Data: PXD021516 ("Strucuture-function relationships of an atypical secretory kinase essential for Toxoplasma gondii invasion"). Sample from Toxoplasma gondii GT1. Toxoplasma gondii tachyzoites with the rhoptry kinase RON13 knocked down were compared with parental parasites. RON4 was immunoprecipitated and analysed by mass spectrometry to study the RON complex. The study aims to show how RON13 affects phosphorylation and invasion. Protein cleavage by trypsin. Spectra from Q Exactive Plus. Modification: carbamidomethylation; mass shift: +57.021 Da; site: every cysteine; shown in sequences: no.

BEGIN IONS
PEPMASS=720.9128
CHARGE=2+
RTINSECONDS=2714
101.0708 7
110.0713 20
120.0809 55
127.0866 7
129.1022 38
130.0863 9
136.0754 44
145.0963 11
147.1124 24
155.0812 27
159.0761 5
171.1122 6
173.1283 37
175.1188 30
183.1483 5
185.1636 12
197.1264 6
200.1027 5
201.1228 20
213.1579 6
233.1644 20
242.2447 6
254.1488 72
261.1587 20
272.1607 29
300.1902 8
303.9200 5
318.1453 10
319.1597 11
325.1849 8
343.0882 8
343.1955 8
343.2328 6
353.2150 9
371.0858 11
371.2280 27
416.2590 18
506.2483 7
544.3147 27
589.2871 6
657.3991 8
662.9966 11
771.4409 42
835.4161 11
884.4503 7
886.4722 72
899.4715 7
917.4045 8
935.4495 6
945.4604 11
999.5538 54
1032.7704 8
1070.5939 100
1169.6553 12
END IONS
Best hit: ASLVAIDNLQQLR (very high)
Monoisotopic mass: 1439.8096 Da
Mass error: +1.0 ppm
Bonds covered: 10 of 12
Protein's organism: Toxoplasma gondii
Measured neutral mass: 1439.811 Da
Residues the ladder does not order: A1-S2, Q11-L12
Ion assignments: 175.1188 [y1+], 416.2590 [y3+], 544.3147 [y4+], 657.3991 [y5+], 771.4409 [y6+], 886.4722 [y7+], 999.5538 [y8+], 1070.5939 [y9+], 1169.6553 [y10+], 159.0761 [b2+], 272.1607 [b3+], 371.2280 [b4+], 254.1488 [b3-H2O+], 353.2150 [b4-H2O+], 343.2328 [a4+], 171.1122 [VA internal], 173.1283 [SL-CO internal], 185.1636 [LV-CO internal], 201.1228 [SL internal], 213.1579 [LV internal], 300.1902 [SLV internal], 101.0708 [immonium Q]